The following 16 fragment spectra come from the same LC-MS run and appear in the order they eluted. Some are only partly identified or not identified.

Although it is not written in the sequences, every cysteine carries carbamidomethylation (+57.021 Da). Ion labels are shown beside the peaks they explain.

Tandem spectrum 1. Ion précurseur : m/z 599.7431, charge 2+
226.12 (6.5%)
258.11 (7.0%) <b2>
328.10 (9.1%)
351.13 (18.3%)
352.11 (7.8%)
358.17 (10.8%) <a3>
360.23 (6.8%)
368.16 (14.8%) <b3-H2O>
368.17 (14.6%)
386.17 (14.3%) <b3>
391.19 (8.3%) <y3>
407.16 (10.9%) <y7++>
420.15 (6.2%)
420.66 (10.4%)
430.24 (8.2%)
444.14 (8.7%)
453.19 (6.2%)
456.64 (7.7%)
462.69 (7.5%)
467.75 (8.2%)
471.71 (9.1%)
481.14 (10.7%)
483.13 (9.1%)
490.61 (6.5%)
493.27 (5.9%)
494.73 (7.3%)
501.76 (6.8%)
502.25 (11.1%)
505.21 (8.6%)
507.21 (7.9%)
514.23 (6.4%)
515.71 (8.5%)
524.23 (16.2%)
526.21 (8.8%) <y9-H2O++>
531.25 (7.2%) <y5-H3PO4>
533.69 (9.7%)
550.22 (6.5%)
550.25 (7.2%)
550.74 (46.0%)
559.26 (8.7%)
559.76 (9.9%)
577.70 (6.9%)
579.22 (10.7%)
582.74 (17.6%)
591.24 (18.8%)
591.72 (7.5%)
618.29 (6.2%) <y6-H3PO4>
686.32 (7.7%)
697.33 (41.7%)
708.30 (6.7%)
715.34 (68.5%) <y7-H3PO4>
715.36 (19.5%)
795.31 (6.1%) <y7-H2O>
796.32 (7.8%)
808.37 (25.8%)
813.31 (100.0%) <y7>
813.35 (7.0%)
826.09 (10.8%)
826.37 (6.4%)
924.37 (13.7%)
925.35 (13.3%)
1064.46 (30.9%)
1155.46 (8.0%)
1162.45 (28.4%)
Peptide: EQQPSS(ph)ASER (confidence 0.80); or EQQPS(ph)SASER (confidence 0.10)
Organism: Homo sapiens

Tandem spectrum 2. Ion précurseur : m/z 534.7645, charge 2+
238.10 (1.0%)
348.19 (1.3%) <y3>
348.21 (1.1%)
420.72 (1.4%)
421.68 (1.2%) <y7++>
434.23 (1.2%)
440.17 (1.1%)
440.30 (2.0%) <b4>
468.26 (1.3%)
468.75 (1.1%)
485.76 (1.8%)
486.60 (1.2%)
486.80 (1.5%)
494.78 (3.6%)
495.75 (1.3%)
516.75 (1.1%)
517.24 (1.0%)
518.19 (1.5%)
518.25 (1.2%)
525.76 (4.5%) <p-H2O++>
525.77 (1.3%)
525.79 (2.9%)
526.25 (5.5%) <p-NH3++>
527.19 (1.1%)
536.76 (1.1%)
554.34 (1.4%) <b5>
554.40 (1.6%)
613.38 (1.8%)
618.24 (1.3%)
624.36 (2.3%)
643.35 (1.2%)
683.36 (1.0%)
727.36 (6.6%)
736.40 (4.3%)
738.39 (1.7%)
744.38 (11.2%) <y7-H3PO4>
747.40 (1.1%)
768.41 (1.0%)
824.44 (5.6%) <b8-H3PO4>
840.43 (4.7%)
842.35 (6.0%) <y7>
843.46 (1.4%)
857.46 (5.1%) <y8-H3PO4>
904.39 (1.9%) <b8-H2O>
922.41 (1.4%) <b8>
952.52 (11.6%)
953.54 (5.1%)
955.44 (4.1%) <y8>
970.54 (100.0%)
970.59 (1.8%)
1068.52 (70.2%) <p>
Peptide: LLGRNS(ph)NSK (confidence 0.85); or LLGRNSNS(ph)K (confidence 0.10)
Intensity explained: 41%
Organism: Homo sapiens

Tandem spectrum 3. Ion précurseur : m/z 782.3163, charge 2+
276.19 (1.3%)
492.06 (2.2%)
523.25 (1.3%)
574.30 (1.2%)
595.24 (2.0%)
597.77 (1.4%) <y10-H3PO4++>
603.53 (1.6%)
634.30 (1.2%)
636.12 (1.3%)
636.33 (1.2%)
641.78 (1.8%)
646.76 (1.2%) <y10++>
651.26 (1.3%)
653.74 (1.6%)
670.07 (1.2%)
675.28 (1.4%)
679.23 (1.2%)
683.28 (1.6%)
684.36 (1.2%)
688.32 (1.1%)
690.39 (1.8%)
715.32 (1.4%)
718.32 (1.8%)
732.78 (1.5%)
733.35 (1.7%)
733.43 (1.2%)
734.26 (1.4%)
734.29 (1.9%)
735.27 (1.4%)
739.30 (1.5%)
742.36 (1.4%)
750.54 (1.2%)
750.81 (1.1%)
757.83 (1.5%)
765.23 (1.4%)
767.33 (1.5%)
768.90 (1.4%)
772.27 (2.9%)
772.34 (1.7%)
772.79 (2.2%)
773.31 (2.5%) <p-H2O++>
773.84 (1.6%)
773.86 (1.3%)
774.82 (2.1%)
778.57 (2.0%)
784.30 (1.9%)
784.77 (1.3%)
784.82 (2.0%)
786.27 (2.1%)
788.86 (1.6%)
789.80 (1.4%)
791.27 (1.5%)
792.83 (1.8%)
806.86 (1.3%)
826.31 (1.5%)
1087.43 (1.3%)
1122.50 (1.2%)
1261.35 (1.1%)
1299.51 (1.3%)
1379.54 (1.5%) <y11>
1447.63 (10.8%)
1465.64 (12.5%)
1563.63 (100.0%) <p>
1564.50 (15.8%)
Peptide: SPSS(ph)PIHEEDEEK (confidence 0.60); or something unlisted (confidence 0.40)

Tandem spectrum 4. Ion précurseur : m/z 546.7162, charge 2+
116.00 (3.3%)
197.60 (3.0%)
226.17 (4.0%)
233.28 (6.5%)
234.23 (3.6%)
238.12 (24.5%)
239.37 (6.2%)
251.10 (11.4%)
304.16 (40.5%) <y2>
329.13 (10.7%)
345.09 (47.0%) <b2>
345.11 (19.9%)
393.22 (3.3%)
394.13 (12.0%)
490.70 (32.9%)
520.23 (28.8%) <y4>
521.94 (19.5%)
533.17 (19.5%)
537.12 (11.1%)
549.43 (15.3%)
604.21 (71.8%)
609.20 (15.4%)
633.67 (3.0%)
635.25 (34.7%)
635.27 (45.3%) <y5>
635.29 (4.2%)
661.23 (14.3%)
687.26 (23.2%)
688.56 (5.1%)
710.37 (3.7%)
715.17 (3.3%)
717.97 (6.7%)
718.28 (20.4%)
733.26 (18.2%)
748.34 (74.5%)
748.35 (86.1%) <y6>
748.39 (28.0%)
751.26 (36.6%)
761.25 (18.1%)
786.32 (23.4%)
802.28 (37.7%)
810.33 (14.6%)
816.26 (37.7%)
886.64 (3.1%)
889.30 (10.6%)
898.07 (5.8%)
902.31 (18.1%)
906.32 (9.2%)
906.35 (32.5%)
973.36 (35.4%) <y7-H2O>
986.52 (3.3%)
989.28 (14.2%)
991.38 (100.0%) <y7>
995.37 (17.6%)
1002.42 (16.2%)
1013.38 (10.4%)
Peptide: TY(ph)LDSEER (confidence 0.98)
Intensity explained: 31%
Organism: Homo sapiens

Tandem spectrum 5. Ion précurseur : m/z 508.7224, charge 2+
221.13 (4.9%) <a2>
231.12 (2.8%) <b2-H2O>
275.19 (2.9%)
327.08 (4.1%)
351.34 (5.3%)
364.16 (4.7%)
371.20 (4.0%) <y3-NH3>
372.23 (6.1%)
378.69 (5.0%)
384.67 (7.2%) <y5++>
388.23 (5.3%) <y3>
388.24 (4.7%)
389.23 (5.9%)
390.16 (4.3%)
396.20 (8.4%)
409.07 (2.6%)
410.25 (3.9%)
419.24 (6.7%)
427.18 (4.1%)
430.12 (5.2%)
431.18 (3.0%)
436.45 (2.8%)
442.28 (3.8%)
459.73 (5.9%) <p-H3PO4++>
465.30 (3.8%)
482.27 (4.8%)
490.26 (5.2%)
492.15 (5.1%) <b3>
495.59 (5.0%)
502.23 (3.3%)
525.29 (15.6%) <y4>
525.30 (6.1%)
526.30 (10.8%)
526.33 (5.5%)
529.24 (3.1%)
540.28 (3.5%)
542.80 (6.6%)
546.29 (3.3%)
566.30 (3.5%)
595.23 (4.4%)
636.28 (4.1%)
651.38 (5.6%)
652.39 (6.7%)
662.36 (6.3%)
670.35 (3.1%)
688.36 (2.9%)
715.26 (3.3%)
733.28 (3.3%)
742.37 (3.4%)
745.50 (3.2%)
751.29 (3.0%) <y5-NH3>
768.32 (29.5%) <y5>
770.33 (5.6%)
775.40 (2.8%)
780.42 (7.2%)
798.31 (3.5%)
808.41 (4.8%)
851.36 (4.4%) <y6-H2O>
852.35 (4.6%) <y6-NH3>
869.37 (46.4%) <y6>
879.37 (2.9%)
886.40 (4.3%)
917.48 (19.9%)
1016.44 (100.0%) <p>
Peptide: FTY(ph)HNVR (confidence 0.99)
Intensity explained: 49%
Organism: Homo sapiens

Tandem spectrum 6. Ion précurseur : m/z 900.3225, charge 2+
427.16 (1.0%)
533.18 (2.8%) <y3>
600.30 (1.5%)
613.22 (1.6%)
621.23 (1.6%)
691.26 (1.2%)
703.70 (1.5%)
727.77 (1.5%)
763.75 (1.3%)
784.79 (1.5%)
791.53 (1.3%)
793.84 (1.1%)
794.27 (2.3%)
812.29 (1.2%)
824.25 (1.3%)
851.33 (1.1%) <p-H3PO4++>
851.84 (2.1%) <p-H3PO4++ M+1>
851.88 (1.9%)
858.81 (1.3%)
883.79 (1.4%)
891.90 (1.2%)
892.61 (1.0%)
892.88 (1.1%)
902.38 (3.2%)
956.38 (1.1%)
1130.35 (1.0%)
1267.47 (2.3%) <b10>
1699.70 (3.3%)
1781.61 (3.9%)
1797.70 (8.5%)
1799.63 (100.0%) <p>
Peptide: NVY(ph)SSSRYDDY(ph)DR (confidence 0.25); or NVYSSSRY(ph)DDY(ph)DR (confidence 0.20); or something unlisted (confidence 0.55)

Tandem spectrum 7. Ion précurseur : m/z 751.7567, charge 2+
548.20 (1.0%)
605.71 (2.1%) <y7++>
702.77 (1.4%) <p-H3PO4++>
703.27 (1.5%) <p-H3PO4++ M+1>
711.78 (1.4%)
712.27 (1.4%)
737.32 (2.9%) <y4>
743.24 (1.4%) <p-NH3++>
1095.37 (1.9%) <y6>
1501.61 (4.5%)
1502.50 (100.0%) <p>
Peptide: YEDY(ph)DY(ph)RYR (confidence 0.50); or YEDY(ph)DYRY(ph)R (confidence 0.35); or something unlisted (confidence 0.15)
Organism: Homo sapiens

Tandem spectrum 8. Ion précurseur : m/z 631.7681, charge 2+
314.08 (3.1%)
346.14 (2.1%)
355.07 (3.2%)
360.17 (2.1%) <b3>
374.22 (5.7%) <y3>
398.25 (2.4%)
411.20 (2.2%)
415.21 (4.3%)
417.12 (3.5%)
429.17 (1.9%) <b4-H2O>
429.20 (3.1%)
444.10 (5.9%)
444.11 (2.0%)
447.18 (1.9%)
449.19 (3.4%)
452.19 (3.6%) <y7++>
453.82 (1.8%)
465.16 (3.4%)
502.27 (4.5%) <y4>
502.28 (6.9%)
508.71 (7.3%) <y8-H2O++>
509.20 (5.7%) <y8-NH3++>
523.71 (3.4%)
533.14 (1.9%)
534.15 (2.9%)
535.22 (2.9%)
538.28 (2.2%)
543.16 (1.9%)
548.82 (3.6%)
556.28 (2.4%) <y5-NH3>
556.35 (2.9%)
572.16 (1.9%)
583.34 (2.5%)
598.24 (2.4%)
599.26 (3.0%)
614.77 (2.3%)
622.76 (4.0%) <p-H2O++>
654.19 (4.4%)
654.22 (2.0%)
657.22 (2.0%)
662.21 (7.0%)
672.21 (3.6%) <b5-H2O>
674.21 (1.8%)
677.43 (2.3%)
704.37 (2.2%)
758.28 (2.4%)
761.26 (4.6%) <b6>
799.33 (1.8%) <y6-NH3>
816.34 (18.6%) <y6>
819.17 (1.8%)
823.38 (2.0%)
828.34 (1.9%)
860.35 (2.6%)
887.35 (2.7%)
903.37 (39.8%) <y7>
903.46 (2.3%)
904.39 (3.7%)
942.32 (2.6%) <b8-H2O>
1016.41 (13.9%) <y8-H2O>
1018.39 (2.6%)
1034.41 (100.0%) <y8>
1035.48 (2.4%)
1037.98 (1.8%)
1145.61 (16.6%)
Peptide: EVMSY(ph)AQAQR (confidence 0.99)
Intensity explained: 60%
Organism: Homo sapiens

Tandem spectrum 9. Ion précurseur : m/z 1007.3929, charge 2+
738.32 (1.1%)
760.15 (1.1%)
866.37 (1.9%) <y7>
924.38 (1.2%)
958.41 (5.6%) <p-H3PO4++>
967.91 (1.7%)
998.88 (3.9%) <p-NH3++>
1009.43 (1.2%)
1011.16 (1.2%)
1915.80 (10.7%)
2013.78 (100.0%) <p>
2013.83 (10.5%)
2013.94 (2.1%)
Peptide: KSSADTEFS(ph)DECTTAER (confidence 0.20); or KS(ph)SADTEFSDECTTAER (confidence 0.10); or KSSADT(ph)EFSDECTTAER (confidence 0.10); or KSS(ph)ADTEFSDECTTAER (confidence 0.10); or something unlisted (confidence 0.50)

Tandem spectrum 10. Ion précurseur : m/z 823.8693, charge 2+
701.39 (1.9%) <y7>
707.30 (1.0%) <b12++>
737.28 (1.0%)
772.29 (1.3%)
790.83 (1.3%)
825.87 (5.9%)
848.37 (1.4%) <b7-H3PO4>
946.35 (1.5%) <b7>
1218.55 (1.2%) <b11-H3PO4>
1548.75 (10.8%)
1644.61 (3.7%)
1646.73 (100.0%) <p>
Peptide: FMEQSRS(ph)PSVSPSK (confidence 0.45); or FMEQS(ph)RSPSVSPSK (confidence 0.15); or something unlisted (confidence 0.40)

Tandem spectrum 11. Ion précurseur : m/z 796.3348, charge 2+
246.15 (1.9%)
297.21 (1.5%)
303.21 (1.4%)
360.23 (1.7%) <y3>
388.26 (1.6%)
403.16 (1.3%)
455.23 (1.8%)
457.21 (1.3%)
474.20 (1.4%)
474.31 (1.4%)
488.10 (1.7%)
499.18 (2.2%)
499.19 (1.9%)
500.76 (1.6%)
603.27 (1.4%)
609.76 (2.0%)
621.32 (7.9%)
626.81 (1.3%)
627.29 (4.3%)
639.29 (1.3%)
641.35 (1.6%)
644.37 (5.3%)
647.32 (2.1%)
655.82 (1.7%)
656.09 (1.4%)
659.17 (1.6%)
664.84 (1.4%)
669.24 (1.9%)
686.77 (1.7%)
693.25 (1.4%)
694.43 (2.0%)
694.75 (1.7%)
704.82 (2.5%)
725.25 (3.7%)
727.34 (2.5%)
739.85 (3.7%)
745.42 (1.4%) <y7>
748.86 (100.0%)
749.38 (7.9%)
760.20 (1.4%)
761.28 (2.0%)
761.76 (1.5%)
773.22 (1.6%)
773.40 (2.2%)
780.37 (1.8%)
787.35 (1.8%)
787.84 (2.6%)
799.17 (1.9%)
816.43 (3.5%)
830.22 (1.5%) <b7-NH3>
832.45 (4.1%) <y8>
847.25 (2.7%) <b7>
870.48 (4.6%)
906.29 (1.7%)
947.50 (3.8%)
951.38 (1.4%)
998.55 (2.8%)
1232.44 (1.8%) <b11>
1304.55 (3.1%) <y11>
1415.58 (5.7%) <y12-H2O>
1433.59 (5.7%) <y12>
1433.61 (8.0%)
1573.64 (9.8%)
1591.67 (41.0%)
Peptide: SAEDY(ph)NSSNALNVK (confidence 0.90)
Intensity explained: 9%
Organism: Homo sapiens

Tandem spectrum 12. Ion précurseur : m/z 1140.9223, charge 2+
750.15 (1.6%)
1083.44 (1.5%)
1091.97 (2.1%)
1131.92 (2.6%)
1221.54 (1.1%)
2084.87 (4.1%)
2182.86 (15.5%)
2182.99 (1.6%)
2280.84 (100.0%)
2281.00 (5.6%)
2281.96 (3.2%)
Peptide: no confident match

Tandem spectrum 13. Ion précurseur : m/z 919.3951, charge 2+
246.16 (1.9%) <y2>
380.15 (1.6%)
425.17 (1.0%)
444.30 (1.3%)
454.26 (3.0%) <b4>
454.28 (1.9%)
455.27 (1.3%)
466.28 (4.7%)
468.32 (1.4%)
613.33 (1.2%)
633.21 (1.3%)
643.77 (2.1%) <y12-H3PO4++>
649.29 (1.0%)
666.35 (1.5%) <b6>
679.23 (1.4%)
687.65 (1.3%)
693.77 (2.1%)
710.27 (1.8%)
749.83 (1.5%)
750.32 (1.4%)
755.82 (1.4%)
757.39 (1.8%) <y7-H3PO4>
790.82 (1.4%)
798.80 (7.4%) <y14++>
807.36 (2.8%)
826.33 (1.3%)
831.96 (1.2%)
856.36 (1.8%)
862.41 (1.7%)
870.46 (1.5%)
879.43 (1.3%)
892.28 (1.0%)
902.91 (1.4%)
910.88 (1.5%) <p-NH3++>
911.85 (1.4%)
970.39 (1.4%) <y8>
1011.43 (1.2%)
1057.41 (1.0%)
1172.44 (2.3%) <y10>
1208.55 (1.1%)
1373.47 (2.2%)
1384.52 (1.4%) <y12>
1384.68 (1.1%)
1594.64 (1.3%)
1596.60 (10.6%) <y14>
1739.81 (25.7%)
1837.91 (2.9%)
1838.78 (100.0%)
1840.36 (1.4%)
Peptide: KIPDPDSDDVS(ph)EVDAR (confidence 0.85); or something unlisted (confidence 0.15)
Intensity explained: 16%
Organism: Homo sapiens

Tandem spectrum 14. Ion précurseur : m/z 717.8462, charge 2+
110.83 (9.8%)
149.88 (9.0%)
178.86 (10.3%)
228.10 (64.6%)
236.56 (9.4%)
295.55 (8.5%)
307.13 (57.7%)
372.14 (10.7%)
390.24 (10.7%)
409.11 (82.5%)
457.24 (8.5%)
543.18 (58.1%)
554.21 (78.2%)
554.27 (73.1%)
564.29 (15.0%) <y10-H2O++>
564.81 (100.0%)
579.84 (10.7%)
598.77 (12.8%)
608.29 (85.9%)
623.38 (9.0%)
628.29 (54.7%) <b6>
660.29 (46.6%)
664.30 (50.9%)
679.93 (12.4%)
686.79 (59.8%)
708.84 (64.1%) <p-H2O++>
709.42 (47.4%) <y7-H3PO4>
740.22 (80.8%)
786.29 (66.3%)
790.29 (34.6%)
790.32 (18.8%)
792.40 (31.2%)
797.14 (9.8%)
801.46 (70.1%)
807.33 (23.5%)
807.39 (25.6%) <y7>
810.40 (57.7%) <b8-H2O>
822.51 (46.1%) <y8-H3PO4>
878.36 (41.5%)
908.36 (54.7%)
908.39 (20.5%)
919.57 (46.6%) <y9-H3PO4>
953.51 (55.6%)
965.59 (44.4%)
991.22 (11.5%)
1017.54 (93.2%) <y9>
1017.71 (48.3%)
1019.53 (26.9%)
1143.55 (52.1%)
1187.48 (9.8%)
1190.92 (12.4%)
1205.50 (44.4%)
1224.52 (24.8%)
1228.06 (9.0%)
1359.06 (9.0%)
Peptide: SSDQPLTVPVS(ph)PK (confidence 0.65); or SSDQPLT(ph)VPVSPK (confidence 0.25)
Organism: Homo sapiens

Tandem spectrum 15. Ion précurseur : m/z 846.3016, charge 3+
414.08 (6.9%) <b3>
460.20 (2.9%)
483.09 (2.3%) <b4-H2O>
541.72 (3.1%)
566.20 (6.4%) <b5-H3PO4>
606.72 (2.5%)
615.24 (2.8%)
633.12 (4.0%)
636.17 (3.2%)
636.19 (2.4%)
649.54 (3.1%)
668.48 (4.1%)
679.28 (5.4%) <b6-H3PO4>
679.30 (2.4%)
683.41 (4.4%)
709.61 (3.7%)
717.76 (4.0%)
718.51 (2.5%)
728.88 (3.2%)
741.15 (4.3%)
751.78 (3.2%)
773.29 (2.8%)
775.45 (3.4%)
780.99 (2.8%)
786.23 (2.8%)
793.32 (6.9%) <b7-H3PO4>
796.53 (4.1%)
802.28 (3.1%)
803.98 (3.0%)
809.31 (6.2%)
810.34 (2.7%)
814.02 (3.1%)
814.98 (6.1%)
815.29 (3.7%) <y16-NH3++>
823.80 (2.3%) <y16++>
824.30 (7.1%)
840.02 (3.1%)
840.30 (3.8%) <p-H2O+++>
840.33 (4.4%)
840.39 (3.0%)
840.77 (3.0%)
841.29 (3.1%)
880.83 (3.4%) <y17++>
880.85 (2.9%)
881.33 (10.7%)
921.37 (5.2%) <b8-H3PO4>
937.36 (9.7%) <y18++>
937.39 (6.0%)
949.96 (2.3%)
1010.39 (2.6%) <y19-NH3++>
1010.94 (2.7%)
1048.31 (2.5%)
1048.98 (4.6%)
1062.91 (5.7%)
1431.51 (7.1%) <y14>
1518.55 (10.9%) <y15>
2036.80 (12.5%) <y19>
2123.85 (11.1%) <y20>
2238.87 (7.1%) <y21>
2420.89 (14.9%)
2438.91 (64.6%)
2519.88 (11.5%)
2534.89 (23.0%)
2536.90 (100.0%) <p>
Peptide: S(ph)MDSYLNQSY(ph)GMDNHSGGGGGSR (confidence 0.75); or S(ph)MDSYLNQSYGMDNHS(ph)GGGGGSR (confidence 0.05); or something unlisted (confidence 0.20)

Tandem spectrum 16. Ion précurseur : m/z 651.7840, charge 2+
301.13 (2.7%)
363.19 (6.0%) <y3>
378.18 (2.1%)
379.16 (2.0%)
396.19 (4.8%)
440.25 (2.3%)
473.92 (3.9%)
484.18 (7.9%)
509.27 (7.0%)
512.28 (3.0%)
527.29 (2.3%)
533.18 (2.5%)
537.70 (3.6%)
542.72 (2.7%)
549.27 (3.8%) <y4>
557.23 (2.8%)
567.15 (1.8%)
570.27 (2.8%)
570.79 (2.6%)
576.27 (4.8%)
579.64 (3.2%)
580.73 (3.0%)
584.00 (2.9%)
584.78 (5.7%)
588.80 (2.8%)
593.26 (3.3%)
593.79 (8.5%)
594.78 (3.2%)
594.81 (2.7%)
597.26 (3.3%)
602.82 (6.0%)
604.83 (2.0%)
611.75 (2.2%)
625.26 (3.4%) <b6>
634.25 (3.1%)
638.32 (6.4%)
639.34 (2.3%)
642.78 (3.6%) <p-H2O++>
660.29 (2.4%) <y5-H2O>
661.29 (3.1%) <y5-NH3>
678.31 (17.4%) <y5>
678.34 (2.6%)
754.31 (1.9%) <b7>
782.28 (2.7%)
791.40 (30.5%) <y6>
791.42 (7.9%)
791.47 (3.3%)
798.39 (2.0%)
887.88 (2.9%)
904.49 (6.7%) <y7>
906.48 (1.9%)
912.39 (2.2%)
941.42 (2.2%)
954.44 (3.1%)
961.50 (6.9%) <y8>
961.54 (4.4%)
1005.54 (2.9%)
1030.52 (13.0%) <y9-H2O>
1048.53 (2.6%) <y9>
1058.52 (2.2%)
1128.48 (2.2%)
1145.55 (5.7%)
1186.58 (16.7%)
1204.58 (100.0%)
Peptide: S(ph)SSGLLEWESK (confidence 0.55); or SS(ph)SGLLEWESK (confidence 0.25); or SSS(ph)GLLEWESK (confidence 0.15)
Organism: Homo sapiens

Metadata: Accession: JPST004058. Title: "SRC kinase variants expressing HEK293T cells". Material from Homo sapiens was analysed. Enzyme used for proteolysis: trypsin.